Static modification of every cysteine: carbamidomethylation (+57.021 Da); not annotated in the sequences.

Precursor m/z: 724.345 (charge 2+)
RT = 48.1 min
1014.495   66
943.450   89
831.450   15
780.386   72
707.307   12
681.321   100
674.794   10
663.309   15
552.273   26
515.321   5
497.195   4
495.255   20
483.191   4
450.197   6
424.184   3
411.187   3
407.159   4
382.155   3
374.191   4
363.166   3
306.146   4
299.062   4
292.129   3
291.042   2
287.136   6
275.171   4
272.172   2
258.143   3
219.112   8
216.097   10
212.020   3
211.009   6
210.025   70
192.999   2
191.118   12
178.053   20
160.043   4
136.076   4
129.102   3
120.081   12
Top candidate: FASGAAYVEGGYQK, secure, 99%
Mods: none | Theoretical neutral mass: 1446.6779 Da | Matched intensity: 72% | Cleavages seen: 10 of 13 | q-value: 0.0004 | Protein match: Uncharacterized protein (CHLRE_09g405500v5, A0A2K3DF70) | Location: 22-35 | Organism: Chlamydomonas reinhardtii | Stretches of unproven order: F1-A2, G11-Y12, Q13-K14
Peak identities:
275.171  y2
495.255  y4
552.273  y5
681.321  y6
780.386  y7
943.450  y8
1014.495  y9
219.112  b2
306.146  b3
363.166  b4
129.102  y1-H2O
258.143  y2-NH3
663.309  y6-H2O
191.118  a2
216.097  ASG internal
287.136  ASGA internal
292.129  YQ internal
407.159  EGGY internal
120.081  imm(F)
136.076  imm(Y)

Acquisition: Species sampled: Chlamydomonas reinhardtii. Experimental condition: material: isolated lipid droplets; treatment: nitrogen starvation; genotype: wild type. Digestion was done with trypsin. Mass spectrometer: Q Exactive HF.